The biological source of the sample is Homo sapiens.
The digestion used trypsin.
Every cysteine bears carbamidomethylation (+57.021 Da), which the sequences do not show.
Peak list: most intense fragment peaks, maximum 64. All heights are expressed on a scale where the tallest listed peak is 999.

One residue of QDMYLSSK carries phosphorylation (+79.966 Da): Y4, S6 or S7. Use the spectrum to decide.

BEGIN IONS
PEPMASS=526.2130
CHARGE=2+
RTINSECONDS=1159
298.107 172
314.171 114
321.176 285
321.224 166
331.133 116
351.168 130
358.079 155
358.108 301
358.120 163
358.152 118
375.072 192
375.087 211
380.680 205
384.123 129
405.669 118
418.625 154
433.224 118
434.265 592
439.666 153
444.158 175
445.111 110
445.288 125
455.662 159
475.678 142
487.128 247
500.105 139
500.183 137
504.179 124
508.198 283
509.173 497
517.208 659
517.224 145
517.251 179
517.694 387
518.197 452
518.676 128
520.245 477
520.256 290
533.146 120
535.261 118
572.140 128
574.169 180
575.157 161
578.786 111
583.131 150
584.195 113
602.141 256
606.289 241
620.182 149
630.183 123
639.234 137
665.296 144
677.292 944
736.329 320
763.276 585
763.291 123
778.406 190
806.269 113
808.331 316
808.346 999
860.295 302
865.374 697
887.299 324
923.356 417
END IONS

A modification at Y4 accounts for y3 at 321.176 and y4 at 434.265, whereas one at S6 does not. Judged by y3 at 321.176 and y4 at 434.265, the fit is to Y4 and not to S7. Answer: Y4 (QDMY[+79.9663]LSSK).

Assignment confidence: confident, 99%
Assignments:
| m/z | ion |
|---|---|
| 321.18 | y3 |
| 358.11 | b3-17 |
| 434.27 | y4 |
| 517.21 | precursor-18^2+ |
| 517.69 | precursor-17^2+ |
| 518.20 | precursor-17^2+ isotope |
| 677.29 | y5 |
| 808.33 | y6 |
| 887.30 | b7-18 |
| 923.36 | y7 |